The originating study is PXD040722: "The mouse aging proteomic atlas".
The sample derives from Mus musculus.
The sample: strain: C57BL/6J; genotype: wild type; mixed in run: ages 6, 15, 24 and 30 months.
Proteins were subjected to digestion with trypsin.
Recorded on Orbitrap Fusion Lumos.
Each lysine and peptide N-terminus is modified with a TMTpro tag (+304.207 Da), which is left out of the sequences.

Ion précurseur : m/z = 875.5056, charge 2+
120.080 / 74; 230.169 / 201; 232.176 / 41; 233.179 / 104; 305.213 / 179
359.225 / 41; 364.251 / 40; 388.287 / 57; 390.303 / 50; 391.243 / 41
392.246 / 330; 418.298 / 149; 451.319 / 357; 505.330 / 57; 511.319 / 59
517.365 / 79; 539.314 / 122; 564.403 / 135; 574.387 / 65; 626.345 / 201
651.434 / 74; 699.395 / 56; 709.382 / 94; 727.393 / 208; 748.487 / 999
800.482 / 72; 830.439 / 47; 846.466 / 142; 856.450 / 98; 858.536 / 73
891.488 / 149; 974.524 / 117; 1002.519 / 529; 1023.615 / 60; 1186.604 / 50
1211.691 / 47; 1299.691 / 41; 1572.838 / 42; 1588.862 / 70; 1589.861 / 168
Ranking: {"SFSTFQPSLK": "99%"}
Mods: only the fixed ones
Monoisotopic mass: 1748.9958 Da
Explained intensity: 71%
Bonds covered: 8 of 9
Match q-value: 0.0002
From protein: WD repeat- and FYVE domain-containing protein 4 (Wdfy4, E9Q2M9)
Protein positions: 2506-2515
Fragment assignments: 120.080 = Imm-F, 305.213 = whole tag, 364.251 = a1, 392.246 = b1, 451.319 = y1, 511.319 = a2, 539.314 = b2, 564.403 = y2, 626.345 = b3, 651.434 = y3, 699.395 = a4, 709.382 = b4-H2O, 727.393 = b4, 748.487 = y4, 856.450 = b5-H2O, 858.536 = y5-H2O, 974.524 = a6, 1002.519 = b6, 1023.615 = y6, 1186.604 = b8, 1211.691 = y8, 1299.691 = b9